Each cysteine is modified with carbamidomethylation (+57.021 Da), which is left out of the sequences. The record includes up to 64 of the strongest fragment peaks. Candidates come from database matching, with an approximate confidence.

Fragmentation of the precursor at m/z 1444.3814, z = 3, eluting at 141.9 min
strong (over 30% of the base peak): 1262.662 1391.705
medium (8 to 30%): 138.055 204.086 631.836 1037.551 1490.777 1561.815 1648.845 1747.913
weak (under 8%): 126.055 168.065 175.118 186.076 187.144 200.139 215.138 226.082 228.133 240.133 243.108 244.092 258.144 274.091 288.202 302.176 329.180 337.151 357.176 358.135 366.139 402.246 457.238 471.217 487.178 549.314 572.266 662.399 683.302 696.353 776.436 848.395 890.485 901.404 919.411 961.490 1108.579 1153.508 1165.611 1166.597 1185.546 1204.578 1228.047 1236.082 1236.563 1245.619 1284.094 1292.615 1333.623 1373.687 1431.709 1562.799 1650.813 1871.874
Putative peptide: TLNQDEFASFPHLEELELNENIVSAVEPGAFNNLFNLR (confidence 0.99)
Mods: none
Mass error: +1.0 ppm
Matched intensity: 80%
Bonds covered: 24 of 37
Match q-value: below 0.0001
Source protein: Leucine-rich repeat and immunoglobulin-like domain-containing nogo receptor-interacting protein 1 (Lingo1, Q9D1T0)
Location: 79-116
Peak assignments: y(1) (175.118) | a(2) (187.144) | internal LN-CO (200.139) | b(2) (215.138) | internal LN (228.133) | internal VSA-H2O (240.133) | internal NQ (243.108) | internal QD (244.092) | internal VSA (258.144) | y(2) (288.202) | b(3) (329.180) | internal ELN (357.176) | internal NQD (358.135) | y(3) (402.246) | b(4) (457.238) | internal LNQD (471.217) | internal NQDE (487.178) | y(4) (549.314) | b(5) (572.266) | y(11)++ (631.836) | y(5) (662.399) | b(6)-H2O (683.302) | y(12)++ (696.353) | y(6) (776.436) | y(7) (890.485) | b(8)-H2O (901.404) | b(8) (919.411) | y(8) (1037.551) | y(9) (1108.579) | b(10) (1153.508) | y(10) (1165.611) | b(21)++ (1236.082) | y(11)-NH3 (1245.619) | y(11) (1262.662) | b(22)-NH3++ (1284.094) | b(22)++ (1292.615) | b(23)-NH3++ (1333.623) | y(12)-H2O (1373.687) | y(12) (1391.705) | y(13) (1490.777) | y(14) (1561.815) | y(15) (1648.845) | y(16) (1747.913) | b(16) (1871.874)

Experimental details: Organism: Mus musculus. Recorded for this sample: genotype: wild type; material: forebrain; extract: integral membrane fraction (carbonate-extracted); time: adult. For digestion, trypsin was used.